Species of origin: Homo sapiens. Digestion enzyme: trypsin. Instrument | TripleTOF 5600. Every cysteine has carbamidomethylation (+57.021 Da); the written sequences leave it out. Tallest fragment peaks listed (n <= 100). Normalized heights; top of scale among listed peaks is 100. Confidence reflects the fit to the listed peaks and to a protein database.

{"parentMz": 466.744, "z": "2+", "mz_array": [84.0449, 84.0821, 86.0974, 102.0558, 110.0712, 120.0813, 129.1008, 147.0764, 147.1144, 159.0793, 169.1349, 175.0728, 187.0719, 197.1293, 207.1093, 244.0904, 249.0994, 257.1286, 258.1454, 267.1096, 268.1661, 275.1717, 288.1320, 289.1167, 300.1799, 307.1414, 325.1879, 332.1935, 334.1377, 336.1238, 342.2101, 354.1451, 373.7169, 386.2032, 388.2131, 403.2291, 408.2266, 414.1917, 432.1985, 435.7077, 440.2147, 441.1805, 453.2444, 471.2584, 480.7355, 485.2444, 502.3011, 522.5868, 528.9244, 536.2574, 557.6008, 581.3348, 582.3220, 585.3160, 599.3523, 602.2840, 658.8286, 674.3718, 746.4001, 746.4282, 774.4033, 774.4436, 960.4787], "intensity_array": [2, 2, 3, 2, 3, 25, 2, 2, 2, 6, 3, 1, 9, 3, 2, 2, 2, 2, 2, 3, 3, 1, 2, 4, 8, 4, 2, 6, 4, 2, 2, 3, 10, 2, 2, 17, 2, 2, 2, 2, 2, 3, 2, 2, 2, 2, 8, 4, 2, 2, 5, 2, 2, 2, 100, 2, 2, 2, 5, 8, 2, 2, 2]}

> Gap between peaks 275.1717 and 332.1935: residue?
With a residue mass of 57.0215, glycine (G) matches the gap of 57.0218.

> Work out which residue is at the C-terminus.
K, that is, lysine.

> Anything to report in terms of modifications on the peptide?
No, nothing to report.

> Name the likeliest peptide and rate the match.
1. DAFPVAGQK (high, 99%)

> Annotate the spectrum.
y6+	599.3523
imm(F)	120.0813
y4+	403.2291
y7++	373.7169
b2+	187.0719
y6++	300.1799
y7+	746.4282
y5+	502.3011
y3+	332.1935
a2+	159.0793
b3+	334.1377
PV internal	197.1293
PVA internal	268.1661
PV-CO internal	169.1349
y2-NH3+	258.1454
y6-NH3+	582.3220
y1-H2O+	129.1008
PVAGQ internal	453.2444
y4-NH3+	386.2032
y1+	147.1144
PVAG internal	325.1879
imm(K-NH3)	84.0821
imm(Q-NH3)	84.0449
y2+	275.1717

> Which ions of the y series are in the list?
y1, y2, y3, y4, y5, y6 and y7.

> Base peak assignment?
The peak at m/z 599.3523 is y6+: the last 6 residues (PVAGQK), charge 1+.